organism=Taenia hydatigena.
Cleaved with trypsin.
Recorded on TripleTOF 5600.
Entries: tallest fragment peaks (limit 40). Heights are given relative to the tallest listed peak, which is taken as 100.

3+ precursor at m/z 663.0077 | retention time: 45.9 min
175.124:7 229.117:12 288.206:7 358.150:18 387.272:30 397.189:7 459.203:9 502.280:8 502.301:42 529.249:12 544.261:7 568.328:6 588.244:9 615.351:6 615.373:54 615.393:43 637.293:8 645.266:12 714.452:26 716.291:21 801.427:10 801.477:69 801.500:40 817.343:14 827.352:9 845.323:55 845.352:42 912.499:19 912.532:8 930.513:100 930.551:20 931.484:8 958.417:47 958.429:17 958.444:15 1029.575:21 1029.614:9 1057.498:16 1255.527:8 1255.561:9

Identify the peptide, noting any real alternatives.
{"GHYTEGAELVESVLDVIR": 0.99}

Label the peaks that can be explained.
229.12 int VE, 288.21 y2, 358.15 b3, 387.27 y3, 459.20 b4, 502.30 y4, 529.25 b10++, 588.24 b5, 615.37 y5, 637.29 b12++, 645.27 b6, 714.45 y6, 716.29 b7, 801.48 y7, 845.35 b8, 912.50 y8-H2O, 930.51 y8, 958.43 b9, 1029.58 y9, 1057.50 b10, 1255.56 b12-H2O

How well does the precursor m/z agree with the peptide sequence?
The theoretical m/z is 663.0092, which gives an error of -2.3 ppm.